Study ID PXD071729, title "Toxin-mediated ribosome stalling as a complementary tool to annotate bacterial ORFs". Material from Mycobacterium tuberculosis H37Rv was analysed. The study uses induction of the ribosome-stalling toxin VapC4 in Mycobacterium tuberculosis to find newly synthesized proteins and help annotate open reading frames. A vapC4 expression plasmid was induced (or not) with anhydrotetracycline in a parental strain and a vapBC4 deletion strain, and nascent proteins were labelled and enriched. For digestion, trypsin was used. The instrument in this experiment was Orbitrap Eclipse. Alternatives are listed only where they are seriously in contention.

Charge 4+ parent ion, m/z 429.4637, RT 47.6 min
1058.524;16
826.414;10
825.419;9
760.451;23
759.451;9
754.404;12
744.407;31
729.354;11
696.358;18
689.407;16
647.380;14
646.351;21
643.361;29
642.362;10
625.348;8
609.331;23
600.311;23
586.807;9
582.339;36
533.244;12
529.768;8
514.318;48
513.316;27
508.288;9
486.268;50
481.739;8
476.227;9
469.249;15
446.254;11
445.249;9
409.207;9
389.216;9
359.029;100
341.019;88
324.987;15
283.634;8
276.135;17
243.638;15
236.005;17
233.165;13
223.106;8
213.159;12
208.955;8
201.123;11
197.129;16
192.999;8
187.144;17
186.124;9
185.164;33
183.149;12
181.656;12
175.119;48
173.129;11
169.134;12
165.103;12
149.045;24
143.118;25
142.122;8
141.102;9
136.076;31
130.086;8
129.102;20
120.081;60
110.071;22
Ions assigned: [(175.119, "y1"), (486.268, "y4"), (243.638, "y4^2"), (600.311, "y5"), (729.354, "y6"), (1058.524, "y9"), (529.768, "y9^2"), (389.216, "b3"), (233.165, "a2"), (110.071, "imm H"), (120.081, "imm F")]
Candidate peptides:
* LFQMHSNKENPVDR (confidence 90%)
Modifications: none
Calculated mass: 1713.8257 Da
Precursor error: +0.0 ppm
Protein: Elongation factor G (fusA, P9WNM7)
Position in protein: 360-373
Protein's organism: Mycobacterium tuberculosis